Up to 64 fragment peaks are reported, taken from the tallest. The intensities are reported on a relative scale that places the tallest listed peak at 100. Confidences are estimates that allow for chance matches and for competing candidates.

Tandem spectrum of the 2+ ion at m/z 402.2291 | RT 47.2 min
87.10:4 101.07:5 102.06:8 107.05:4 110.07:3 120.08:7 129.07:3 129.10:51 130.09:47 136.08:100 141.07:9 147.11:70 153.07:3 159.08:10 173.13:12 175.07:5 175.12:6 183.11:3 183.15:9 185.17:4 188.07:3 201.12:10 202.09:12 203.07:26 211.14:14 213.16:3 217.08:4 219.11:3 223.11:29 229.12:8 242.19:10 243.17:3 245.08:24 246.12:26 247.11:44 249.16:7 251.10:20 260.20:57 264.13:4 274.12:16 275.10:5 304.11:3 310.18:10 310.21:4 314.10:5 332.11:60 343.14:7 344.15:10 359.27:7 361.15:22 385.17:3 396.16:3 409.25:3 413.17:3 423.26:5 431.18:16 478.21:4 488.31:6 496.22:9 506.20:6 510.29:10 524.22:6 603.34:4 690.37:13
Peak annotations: y(1) (147.11) | SDE internal (332.11) | y(2) (260.20) | y(1)-H2O (129.10) | y(1)-NH3 (130.09) | SDEV internal (431.18) | y(6) (690.37) | a(2) (173.13) | DEV internal (344.15) | y(2)-H2O (242.19) | b(2) (201.12) | E immonium (102.06) | y(3) (359.27) | y(4) (488.31) | SDE-H2O internal (314.10) | y(5) (603.34) | b(2)-H2O (183.11) | y(2)-NH3 (243.17)
Suggested sequence: LSDEVLK (confidence 99%)
Calculated mass: 802.4436 Da
Mass error: +0.0 ppm
Explained intensity: 43%
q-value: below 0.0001
Taxon: Fusobacterium nucleatum
Measured neutral mass: 802.444 Da
Residues whose order the peaks leave open: none

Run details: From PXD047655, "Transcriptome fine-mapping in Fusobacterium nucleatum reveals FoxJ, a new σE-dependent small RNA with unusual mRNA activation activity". Sample organism: Fusobacterium nucleatum subsp. nucleatum ATCC 23726. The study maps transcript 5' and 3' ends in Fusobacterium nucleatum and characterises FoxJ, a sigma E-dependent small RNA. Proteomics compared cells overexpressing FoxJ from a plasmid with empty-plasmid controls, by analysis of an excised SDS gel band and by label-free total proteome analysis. The sample: strain: ATCC 23726; material: cells; genome: NZ_CP028109.1. Protease for the digest: trypsin. The measurements used Orbitrap Fusion as the mass spectrometer and HCD for fragmentation.